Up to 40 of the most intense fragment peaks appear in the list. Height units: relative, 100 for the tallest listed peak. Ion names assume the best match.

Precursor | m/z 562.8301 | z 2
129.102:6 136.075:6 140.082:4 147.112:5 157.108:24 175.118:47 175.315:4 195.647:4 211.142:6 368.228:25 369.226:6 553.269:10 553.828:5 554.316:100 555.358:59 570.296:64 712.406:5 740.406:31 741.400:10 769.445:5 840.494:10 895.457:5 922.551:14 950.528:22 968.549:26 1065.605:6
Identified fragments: 554.316 precursor-NH3^2+ | 570.296 b5 | 555.358 y5 | 175.118 y1 | 740.406 b7 | 968.549 y9 | 368.228 y3-NH3 | 157.108 y1-H2O | 950.528 b9 | 553.269 b5-NH3 | 840.494 y8 | 211.142 internal PL | 769.445 y7 | 712.406 a7 | 553.828 precursor-H2O^2+
Proposed peptide: RQAVDVAPLR, 0.99
Precursor mass error: -0.5 ppm; Intensity explained: 86%; Cleavages seen: 6 of 9; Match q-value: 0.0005; From protein: Small ribosomal subunit protein uS7 (rps-5, P49041); Location: 142-151; Organism: Caenorhabditis elegans; Order not shown by the fragments: V4-D5, V6-A7, P8-L9

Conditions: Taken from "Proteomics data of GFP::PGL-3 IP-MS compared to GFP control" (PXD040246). The sample under study is from Caenorhabditis elegans. Experimental condition: material: embryos; treatment: heat stress (26 °C); extract: GFP-Trap immunoprecipitation. Digest: trypsin. Fragmentation was carried out by HCD, with Orbitrap Exploris 480 as the instrument.